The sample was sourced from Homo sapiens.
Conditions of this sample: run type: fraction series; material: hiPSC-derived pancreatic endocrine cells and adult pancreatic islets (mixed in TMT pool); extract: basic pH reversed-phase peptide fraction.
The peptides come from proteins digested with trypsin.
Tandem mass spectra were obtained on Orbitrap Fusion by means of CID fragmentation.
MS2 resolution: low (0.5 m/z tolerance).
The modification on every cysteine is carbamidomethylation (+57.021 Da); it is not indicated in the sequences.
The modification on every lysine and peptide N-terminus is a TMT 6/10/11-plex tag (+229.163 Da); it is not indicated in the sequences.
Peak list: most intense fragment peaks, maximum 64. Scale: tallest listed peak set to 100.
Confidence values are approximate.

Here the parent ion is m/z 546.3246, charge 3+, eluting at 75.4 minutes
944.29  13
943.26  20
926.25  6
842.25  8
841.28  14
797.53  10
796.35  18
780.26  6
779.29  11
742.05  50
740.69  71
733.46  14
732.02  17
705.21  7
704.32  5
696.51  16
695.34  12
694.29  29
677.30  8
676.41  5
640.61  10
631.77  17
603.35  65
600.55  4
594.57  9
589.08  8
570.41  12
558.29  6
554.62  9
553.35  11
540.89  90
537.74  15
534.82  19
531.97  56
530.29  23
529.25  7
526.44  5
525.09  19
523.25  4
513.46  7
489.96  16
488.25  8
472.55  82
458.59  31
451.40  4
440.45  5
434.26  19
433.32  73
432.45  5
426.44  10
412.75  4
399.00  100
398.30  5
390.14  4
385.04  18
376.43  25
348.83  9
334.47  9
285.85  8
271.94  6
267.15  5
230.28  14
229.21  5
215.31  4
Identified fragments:
- 399.00: b5^2
- 472.55: b6^2
- 433.32: y2
- 694.29: y4
- 530.29: y3-NH3
- 943.26: b6
- 434.26: y2+i
- 796.35: b5
- 631.77: b9^2
- 841.28: y5
- 944.29: b6+i
- 570.41: b3
- 695.34: y4+i
- 553.35: b3-NH3
- 797.53: b5+i
- 334.47: b4^2
- 677.30: y4-NH3
- 842.25: y5+i
- 529.25: y3-H2O
- 229.21: b2^2
Peptide call: RALPEFFNGK
Assignment confidence: secure, 99%
Other candidates: none found
Calculated monoisotopic mass: 1635.9503 Da; Share of listed intensity explained: 41%; Cleavages seen: 7 of 9; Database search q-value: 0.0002; Neutral mass: 1635.952 Da; Residues whose order the peaks leave open: R1-A2, F7-N8